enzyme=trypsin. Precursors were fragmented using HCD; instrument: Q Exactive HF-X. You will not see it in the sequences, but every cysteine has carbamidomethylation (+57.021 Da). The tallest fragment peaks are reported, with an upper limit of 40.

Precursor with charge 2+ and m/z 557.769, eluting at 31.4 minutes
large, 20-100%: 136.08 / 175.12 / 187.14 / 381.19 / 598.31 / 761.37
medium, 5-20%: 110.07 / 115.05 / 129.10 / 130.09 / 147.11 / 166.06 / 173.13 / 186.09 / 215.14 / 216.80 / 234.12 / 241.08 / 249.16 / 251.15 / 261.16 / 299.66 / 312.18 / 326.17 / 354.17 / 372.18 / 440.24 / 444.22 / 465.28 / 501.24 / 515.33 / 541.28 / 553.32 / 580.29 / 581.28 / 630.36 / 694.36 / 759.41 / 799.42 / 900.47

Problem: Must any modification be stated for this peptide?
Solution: Yes: cyclisation to pyroglutamate on the N-terminus.

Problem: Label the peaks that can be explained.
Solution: 175.12 is y1 +R | 312.18 is y2 +H | 440.24 is y3 +Q | 541.28 is y4 +T | 598.31 is y5 +G | 299.66 is y5^2+ | 761.37 is y6 +Y | 381.19 is y6^2+ | 241.08 is b2 +[Gln->pyro-Glu]-QE | 354.17 is b3 +L | 580.29 is y5-H2O | 581.28 is y5-NH3 | 372.18 is y6-H2O^2+ | 326.17 is a3 | 110.07 is immonium H | 136.08 is immonium Y

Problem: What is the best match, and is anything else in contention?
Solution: [Gln->pyro-Glu]-QELYGTQHR (prob. 0.99)